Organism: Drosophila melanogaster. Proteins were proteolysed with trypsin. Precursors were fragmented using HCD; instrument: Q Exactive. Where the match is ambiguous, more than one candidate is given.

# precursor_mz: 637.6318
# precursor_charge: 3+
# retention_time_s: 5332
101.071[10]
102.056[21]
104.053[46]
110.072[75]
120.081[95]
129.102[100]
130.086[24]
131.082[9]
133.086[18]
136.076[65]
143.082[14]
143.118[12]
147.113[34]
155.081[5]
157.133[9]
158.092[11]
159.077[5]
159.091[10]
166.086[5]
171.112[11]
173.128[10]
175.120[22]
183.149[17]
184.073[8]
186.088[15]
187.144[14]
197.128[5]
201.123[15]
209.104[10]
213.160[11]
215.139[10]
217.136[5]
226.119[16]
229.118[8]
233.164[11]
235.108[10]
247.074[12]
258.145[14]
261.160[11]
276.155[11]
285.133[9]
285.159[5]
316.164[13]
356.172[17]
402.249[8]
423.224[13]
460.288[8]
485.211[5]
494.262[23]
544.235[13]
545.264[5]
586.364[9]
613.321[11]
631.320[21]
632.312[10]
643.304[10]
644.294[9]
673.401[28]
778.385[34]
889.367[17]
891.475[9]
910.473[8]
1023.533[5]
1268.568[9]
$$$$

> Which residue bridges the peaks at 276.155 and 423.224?
A gap of 147.069 fits phenylalanine (F), residue mass 147.068.

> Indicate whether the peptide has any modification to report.
None to report.

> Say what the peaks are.
y(1) 147.11 | y(2) 276.16 | y(3) 423.22 | y(4) 494.26 | y(5) 631.32 | y(5)^2 316.16 | y(6) 778.39 | y(7) 891.48 | y(10) 1268.57 | b(5) 544.24 | b(6) 643.30 | b(8) 889.37 | y(1)-H2O 129.10 | y(1)-NH3 130.09 | y(2)-H2O 258.15 | internal AV-CO 143.12 | internal NA-CO 158.09 | internal AV 171.11 | internal NA 186.09 | internal HA 209.10 | internal LF-CO 233.16 | internal MD 247.07 | internal LF 261.16 | internal FH 285.13 | internal FHA 356.17 | internal HAFE 485.21 | E immonium 102.06 | M immonium 104.05 | H immonium 110.07 | F immonium 120.08

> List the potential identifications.
1. DDKNAVMDMLFHAFEK 99%

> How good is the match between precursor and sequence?
Calculated m/z 637.6307 implies an error of +1.7 ppm.